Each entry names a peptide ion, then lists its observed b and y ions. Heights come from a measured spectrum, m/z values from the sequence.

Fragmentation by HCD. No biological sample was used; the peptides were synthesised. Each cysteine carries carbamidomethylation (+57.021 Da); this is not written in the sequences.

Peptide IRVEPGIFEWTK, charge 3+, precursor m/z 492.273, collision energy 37
• 147.113 → 13 <y1>
• 248.160 → 28 <y2>
• 249.655 → 2 <b4++>
• 270.192 → 9 <b2>
• 282.145 → 1 <y4++>
• 298.182 → 3 <b5++>
• 326.692 → 3 <b6++>
• 355.679 → 2 <y5++>
• 369.261 → 4 <b3>
• 383.235 → 1 <b7++>
• 434.240 → 30 <y3>
• 489.258 → 1 <y8++>
• 498.303 → 43 <b4>
• 521.290 → 1 <b9++>
• 563.282 → 17 <y4>
• 595.356 → 2 <b5>
• 652.378 → 100 <b6>
• 710.351 → 31 <y5>
• 765.462 → 11 <b7>
• 823.435 → 2 <y6>
• 880.456 → 3 <y7>
• 912.530 → 1 <b8>
• 977.509 → 1 <y8>
• 1041.573 → 1 <b9>

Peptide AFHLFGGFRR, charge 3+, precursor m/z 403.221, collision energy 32
• 166.114 → 1 <y2++>
• 175.119 → 38 <y1>
• 219.113 → 2 <b2>
• 239.648 → 1 <y3++>
• 268.159 → 1 <y4++>
• 296.669 → 7 <y5++>
• 356.172 → 10 <b3>
• 370.204 → 55 <y6++>
• 426.746 → 100 <y7++>
• 469.256 → 1 <b4>
• 495.275 → 37 <y8++>
• 535.310 → 2 <y4>
• 568.809 → 5 <y9++>
• 592.331 → 8 <y5>
• 616.324 → 1 <b5>
• 673.346 → 1 <b6>
• 730.367 → 1 <b7>
• 739.400 → 10 <y6>
• 852.484 → 3 <y7>

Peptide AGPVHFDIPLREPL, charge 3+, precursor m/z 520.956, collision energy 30
• 129.066 → 9 <b2>
• 132.102 → 2 <y1>
• 226.119 → 1 <b3>
• 229.155 → 8 <y2>
• 325.187 → 1 <b4>
• 358.197 → 1 <y3>
• 362.674 → 11 <b7++>
• 362.721 → 94 <y6++>
• 419.216 → 1 <b8++>
• 419.263 → 1 <y7++>
• 462.246 → 7 <b5>
• 467.743 → 1 <b9++>
• 514.298 → 12 <y4>
• 602.335 → 2 <b11++>
• 618.840 → 13 <y10++>
• 627.382 → 26 <y5>
• 666.857 → 10 <b12++>
• 715.383 → 3 <b13++>
• 716.901 → 13 <y12++>
• 724.435 → 100 <y6>
• 745.412 → 17 <y13++>
• 837.425 → 19 <b8>
• 952.546 → 4 <y8>
• 1099.615 → 5 <y9>
• 1236.674 → 1 <y10>

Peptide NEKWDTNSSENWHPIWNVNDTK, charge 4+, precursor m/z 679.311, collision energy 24
• 147.113 → 11 <y1>
• 244.093 → 32 <b2>
• 248.160 → 31 <y2>
• 337.151 → 3 <b5++>
• 372.188 → 6 <b3>
• 387.674 → 10 <b6++>
• 444.696 → 23 <b7++>
• 477.230 → 17 <y4>
• 488.212 → 20 <b8++>
• 543.783 → 21 <y9++>
• 558.267 → 7 <b4>
• 576.299 → 10 <y5>
• 580.609 → 8 <y14+++>
• 609.620 → 7 <y15+++>
• 612.312 → 19 <y10++>
• 647.634 → 5 <y16+++>
• 690.342 → 17 <y6>
• 705.352 → 13 <y11++>
• 762.373 → 57 <y12++>
• 774.342 → 28 <b6>
• 824.384 → 27 <y20+++>
• 826.894 → 73 <y13++>
• 867.398 → 8 <y21+++>
• 870.410 → 100 <y14++>
• 876.421 → 16 <y7>
• 888.385 → 21 <b7>
• 913.926 → 84 <y15++>
• 970.948 → 21 <y16++>
• 1086.558 → 41 <y9>

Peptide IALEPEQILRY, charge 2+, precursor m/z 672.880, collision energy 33
• 182.081 → 1 <y1>
• 185.128 → 44 <b2>
• 298.213 → 16 <b3>
• 338.182 → 5 <y2>
• 411.229 → 1 <y6++>
• 427.255 → 5 <b4>
• 451.266 → 6 <y3>
• 459.756 → 26 <y7++>
• 564.350 → 5 <y4>
• 582.343 → 1 <b10++>
• 692.409 → 9 <y5>
• 781.409 → 1 <b7>
• 821.452 → 5 <y6>
• 918.504 → 100 <y7>
• 1047.547 → 16 <y8>
• 1160.631 → 10 <y9>
• 1231.668 → 5 <y10>

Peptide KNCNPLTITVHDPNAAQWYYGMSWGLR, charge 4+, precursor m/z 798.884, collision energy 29
• 175.119 → 11 <y1>
• 345.224 → 9 <y3>
• 485.234 → 6 <y8++>
• 517.219 → 6 <b4>
• 531.304 → 10 <y4>
• 535.600 → 5 <b14+++>
• 559.279 → 17 <b15+++>
• 618.336 → 25 <y5>
• 639.835 → 4 <b11++>
• 687.671 → 14 <b18+++>
• 697.348 → 6 <b12++>
• 749.376 → 17 <y6>
• 796.379 → 5 <b20+++>
• 802.896 → 13 <b14++>
• 806.398 → 83 <y7>
• 838.415 → 27 <b15++>
• 873.933 → 39 <b16++>
• 937.963 → 100 <b17++>
• 941.487 → 13 <b8>
• 969.461 → 87 <y8>
• 1031.002 → 25 <b18++>
• 1112.534 → 9 <b19++>
• 1132.524 → 33 <y9>
• 1141.603 → 8 <b10>
• 1318.604 → 13 <y10>

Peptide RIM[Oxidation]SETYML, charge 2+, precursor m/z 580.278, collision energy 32
• 132.102 → 21 <y1>
• 263.142 → 26 <y2>
• 367.679 → 4 <b6++>
• 417.228 → 4 <b3>
• 426.206 → 2 <y3>
• 449.210 → 2 <b7++>
• 504.260 → 2 <b4>
• 633.302 → 13 <b5>
• 734.350 → 54 <b6>
• 897.413 → 100 <b7>
• 1028.454 → 21 <b8>

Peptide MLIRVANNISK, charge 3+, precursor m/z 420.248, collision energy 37
• 147.113 → 72 <y1>
• 234.145 → 100 <y2>
• 245.132 → 12 <b2>
• 347.229 → 9 <y3>
• 507.806 → 20 <y9++>
• 514.317 → 12 <b4>
• 564.348 → 11 <y10++>
• 646.352 → 3 <y6>
• 684.423 → 4 <b6>
• 745.420 → 4 <y7>
• 798.465 → 8 <b7>
• 912.508 → 8 <b8>

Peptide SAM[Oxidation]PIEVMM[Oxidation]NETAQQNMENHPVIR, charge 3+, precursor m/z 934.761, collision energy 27
• 159.076 → 4 <b2>
• 175.119 → 9 <y1>
• 306.112 → 17 <b3>
• 484.324 → 20 <y4>
• 621.383 → 5 <y5>
• 718.857 → 4 <y12++>
• 735.426 → 4 <y6>
• 744.360 → 7 <b7>
• 833.902 → 6 <y14++>
• 890.923 → 11 <y15++>
• 964.441 → 8 <y16++>
• 1029.961 → 18 <y17++>
• 1079.495 → 26 <y18++>
• 1109.552 → 8 <y9>
• 1144.017 → 24 <y19++>
• 1200.559 → 8 <y20++>
• 1208.505 → 4 <b21++>
• 1249.085 → 100 <y21++>
• 1436.706 → 4 <y12>

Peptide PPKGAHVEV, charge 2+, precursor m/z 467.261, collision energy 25
• 118.086 → 1 <y1>
• 195.113 → 2 <b2>
• 247.129 → 10 <y2>
• 294.666 → 5 <b6++>
• 323.208 → 2 <b3>
• 344.200 → 33 <b7++>
• 346.197 → 5 <y3>
• 370.208 → 2 <y7++>
• 408.722 → 100 <b8++>
• 418.735 → 26 <y8++>
• 451.266 → 2 <b5>
• 483.256 → 2 <y4>
• 588.325 → 18 <b6>
• 611.315 → 4 <y6>
• 687.394 → 28 <b7>
• 739.410 → 4 <y7>
• 816.436 → 3 <b8>
• 836.462 → 20 <y8>

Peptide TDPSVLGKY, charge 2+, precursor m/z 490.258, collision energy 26
• 182.081 → 3 <y1>
• 217.082 → 22 <b2>
• 310.176 → 1 <y2>
• 314.135 → 1 <b3>
• 367.198 → 4 <y3>
• 382.221 → 100 <y7++>
• 401.167 → 1 <b4>
• 439.735 → 2 <y8++>
• 480.282 → 6 <y4>
• 500.235 → 1 <b5>
• 579.350 → 4 <y5>
• 613.319 → 2 <b6>
• 666.382 → 6 <y6>
• 670.341 → 1 <b7>
• 763.435 → 44 <y7>
• 798.436 → 1 <b8>
• 878.462 → 2 <y8>

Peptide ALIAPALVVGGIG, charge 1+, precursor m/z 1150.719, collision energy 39
• 185.128 → 92 <b2>
• 298.213 → 100 <b3>
• 369.250 → 37 <b4>
• 466.302 → 57 <b5>
• 537.340 → 35 <b6>
• 650.424 → 10 <b7>
• 749.492 → 5 <b8>